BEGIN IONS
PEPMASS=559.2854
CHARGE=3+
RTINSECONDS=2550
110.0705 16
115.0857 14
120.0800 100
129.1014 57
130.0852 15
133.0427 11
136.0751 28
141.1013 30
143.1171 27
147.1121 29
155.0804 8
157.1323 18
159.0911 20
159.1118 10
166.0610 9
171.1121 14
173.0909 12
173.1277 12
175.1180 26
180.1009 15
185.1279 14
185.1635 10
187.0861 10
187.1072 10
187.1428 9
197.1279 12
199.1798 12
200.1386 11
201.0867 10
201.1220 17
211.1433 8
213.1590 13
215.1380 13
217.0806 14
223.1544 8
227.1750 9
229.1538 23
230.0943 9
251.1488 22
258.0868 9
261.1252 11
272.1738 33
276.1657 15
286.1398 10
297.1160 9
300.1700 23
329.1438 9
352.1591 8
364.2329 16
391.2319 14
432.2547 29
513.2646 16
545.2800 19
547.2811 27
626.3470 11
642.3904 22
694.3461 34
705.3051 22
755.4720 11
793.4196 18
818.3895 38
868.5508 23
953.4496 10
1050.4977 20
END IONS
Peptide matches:
  IAAEQLPC[+57.0215]VFDVSAR (0.99)
Modifications: carbamidomethylation on C8 | Molecular formula: C73H118N20O23S | Calculated mass: 1674.8399 Da | Intensity explained: 29% | Bond coverage: 9 of 14 | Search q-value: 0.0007 | Order not fixed by the main ion series: I1-A2, A3-Q5, V12-A14
What each peak is:
m/z 120.0800: imm F
m/z 694.3461: y6
m/z 432.2547: y4
m/z 547.2811: y5
m/z 175.1180: y1
m/z 1050.4977: y9
m/z 157.1323: a2
m/z 793.4196: y7
m/z 513.2646: b5
m/z 185.1279: b2
m/z 626.3470: b6
m/z 133.0427: imm C(cam)
m/z 953.4496: y8
m/z 329.1438: internal-AEQ

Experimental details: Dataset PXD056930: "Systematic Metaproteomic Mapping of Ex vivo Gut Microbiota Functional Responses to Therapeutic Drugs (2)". The sample: organism: human gut metagenome; material: feces (ex vivo cultured gut microbiota). The proteins were cleaved with trypsin. Tandem mass spectra were obtained on Orbitrap Exploris 480 by means of HCD fragmentation.